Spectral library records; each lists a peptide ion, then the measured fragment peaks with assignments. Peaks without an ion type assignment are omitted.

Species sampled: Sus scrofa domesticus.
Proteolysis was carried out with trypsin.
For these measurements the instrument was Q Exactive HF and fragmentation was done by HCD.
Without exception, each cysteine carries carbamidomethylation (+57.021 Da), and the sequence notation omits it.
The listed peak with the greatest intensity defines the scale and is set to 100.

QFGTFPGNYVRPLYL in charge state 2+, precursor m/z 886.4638
136.076	12	Imm-Y
248.139	16	a2+
258.124	8	b2-H2O+
259.109	8	b2-NH3+
276.135	12	b2+
316.131	5	b3-NH3+
333.156	6	b3+
416.192	9	b4-H2O+
417.177	11	b4-NH3+
661.401	8	y5+
687.354	7	int. PGNYVR
760.473	5	y6+
877.458	10	precursor-H2O++
923.533	5	y7+
1037.582	5	y8+
1094.604	10	y9+
1174.625	5	y10-NH3+
1191.652	100	y10+
1338.728	15	y11+
1496.791	16	y13+
Reliability: confident

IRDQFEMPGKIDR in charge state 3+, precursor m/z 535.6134
120.081	23	Imm-F
127.087	17	b2-NH3++
175.119	43	y1+
343.204	55	y6++
403.230	17	y3+
408.717	18	y7++
588.349	49	y5+
660.349	26	b5+
685.402	100	y6+
761.393	30	a6+
789.391	79	b6+
816.428	65	y7+
920.429	20	b7+
Reliability: confident

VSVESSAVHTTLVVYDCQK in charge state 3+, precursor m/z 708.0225
147.113	11	y1+
159.113	100	a2+
169.097	12	b2-H2O+
187.108	82	b2+
201.123	30	int. VE-CO
228.098	10	int. SSA-H2O
229.119	30	int. VE
239.114	15	int. HT
246.109	11	int. SSA
258.145	21	y2-NH3+
268.166	45	b3-H2O+
289.097	12	int. CQ
298.141	11	int. SVE-H2O
316.151	18	int. SVE
375.152	11	int. ESSA
418.178	10	y3-NH3+
435.202	69	y3+
439.128	10	int. YDC
550.229	63	y4+
673.332	18	y11-H2O++
682.336	26	y11++
682.833	30	y11++ iso1
713.293	88	y5+
812.360	87	y6+
845.423	14	y15-H2O++
845.917	16	y15-NH3++
854.419	35	y15++
909.937	25	y16-H2O++
910.439	35	y16-NH3++
911.433	58	y7+
918.944	34	y16++
959.471	11	y17-H2O++
968.480	12	y17++
968.983	24	y17++ iso1
1002.993	13	y18-H2O++
1003.484	21	y18-NH3++
1011.994	29	y18++
1024.519	21	y8+
1125.570	57	y9+
1211.628	17	b12+
1226.608	55	y10+
1310.703	12	b13+
1363.663	57	y11+
Reliability: confident

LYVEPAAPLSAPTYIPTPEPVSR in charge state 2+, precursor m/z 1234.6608
183.149	3	int. PL-CO
211.144	3	int. PL
229.119	7	int. VE
235.144	3	int. YV-CO
240.135	20	int. PAA
249.160	18	a2+
263.139	4	int. YV
277.155	33	b2+
298.177	5	int. PLS
353.218	9	int. AAPL
369.217	6	int. APLS
376.224	13	b3+
392.182	5	int. YVE
450.273	6	int. PAAPL
458.273	20	y4+
475.255	4	int. PTYI
477.274	4	a4+
505.267	10	b4+
537.307	4	int. PAAPLS
673.356	5	b6+
684.370	15	y6+
716.401	3	a7+
744.394	16	b7+
862.967	6	y16++
864.457	4	y8-H2O+
882.469	70	y8+
982.531	5	y19++
995.553	14	y9+
1158.611	5	y10+
1356.719	71	y12+
1514.787	18	y14+
1627.872	4	y15+
1724.926	100	y16+
1795.963	9	y17+
1867.004	5	y18+
1964.061	27	y19+
Reliability: confident